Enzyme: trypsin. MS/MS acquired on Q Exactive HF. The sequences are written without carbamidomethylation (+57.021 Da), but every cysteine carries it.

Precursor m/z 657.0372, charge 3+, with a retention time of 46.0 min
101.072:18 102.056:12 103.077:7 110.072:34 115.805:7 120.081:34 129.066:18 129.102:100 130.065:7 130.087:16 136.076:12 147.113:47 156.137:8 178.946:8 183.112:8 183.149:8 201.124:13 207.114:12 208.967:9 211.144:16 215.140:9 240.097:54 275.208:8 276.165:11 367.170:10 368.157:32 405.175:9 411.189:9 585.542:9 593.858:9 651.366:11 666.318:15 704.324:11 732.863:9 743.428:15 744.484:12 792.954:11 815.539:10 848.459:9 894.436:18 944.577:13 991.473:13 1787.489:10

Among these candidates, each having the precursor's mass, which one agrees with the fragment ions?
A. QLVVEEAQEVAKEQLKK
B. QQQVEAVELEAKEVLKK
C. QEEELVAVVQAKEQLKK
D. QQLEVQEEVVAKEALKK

QQQVEAVELEAKEVLKK, labeled B.

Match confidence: confident, 99%
Matched peaks:
mz,ion
129.102,y1-H2O
240.097,b2-NH3
147.113,y1
368.157,b3-NH3
894.436,b8-H2O
101.072,a1
130.087,y1-NH3
666.318,b6-H2O
743.428,y13++
944.577,y8
102.056,imm(E)
651.366,prec-NH3+++
792.954,y14++
815.539,y7
367.170,b3-H2O
732.863,b13-H2O++
593.858,y10++
275.208,y2